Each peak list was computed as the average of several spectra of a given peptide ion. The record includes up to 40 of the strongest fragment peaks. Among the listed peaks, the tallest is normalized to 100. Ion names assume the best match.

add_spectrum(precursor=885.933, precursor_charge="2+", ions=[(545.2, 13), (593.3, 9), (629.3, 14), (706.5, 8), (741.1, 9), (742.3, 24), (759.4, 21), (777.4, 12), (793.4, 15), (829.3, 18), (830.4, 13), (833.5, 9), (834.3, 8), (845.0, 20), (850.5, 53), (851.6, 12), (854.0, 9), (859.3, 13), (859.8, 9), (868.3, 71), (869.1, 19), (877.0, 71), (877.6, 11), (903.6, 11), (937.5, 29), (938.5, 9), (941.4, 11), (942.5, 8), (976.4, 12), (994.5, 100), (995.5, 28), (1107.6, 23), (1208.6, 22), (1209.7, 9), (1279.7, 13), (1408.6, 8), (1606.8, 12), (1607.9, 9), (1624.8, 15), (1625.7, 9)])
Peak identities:
545.2	b5-H2O
593.3	y5
706.5	y6
759.4	b7-H2O
777.4	b7
793.4	y7
833.5	y8-NH3
850.5	y8
851.6	y8 iso1
877.0	precursor-H2O++
937.5	y9
938.5	y9 iso1
994.5	y10
995.5	y10 iso1
1107.6	y11
1208.6	y12
1209.7	y12 iso1
1279.7	y13
1408.6	y14
1606.8	b16-H2O
1607.9	b16-H2O iso1
1624.8	b16
1625.7	b16 iso1
Ranking:
* QYAEATLGSGSLM(ox)EAVK, very high
Mods: oxidation on M13
Formula: C75H123N19O28S
Monoisotopic mass: 1769.8506 Da
Bonds covered: 11 of 16
Source protein: Maintenance of ploidy protein mob1 (mob1, O94360)
Protein positions: 28-44
Protein's organism: Schizosaccharomyces pombe
Residues whose order the peaks leave open: Q1-A3, M13-V16

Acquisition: Sample from Schizosaccharomyces pombe. How were the ions fragmented? By CID. Fragments were measured at unit resolution, so match them within 0.5 m/z.